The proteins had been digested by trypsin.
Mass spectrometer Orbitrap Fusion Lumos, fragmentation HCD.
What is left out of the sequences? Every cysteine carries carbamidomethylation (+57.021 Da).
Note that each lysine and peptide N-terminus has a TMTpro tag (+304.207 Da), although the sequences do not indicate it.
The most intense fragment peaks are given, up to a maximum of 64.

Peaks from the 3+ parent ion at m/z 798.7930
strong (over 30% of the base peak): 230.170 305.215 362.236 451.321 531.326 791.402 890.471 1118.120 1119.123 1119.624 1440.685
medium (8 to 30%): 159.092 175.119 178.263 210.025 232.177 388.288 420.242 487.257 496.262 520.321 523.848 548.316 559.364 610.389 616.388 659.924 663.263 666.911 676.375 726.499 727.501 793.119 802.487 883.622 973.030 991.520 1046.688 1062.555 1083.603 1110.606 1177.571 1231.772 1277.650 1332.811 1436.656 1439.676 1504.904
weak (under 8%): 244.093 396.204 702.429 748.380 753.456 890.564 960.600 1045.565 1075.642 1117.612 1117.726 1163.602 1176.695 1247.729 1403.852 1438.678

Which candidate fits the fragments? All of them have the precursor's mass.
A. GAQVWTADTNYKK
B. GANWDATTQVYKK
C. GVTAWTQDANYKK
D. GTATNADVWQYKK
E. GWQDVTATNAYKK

The peptide is GWQDVTATNAYKK (E). b and y ion matches: 5 for A, 5 for B, 8 for C, 5 for D and 23 for E.

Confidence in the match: 99%
Annotation: 159.092 (immonium W) | 244.093 (int QD) | 305.215 (cleaved tag) | 362.236 (b1) | 451.321 (y1) | 520.321 (a2) | 523.848 (y3 2+) | 548.316 (b2) | 559.364 (y4 2+) | 616.388 (y5 2+) | 666.911 (y6 2+) | 676.375 (b3) | 702.429 (y7 2+) | 791.402 (b4) | 793.119 (precursor-NH3 3+) | 802.487 (y9 2+) | 883.622 (y2) | 890.471 (b5) | 991.520 (b6) | 1046.688 (y3) | 1062.555 (b7) | 1117.726 (y4) | 1163.602 (b8) | 1231.772 (y5) | 1277.650 (b9) | 1332.811 (y6) | 1403.852 (y7) | 1504.904 (y8)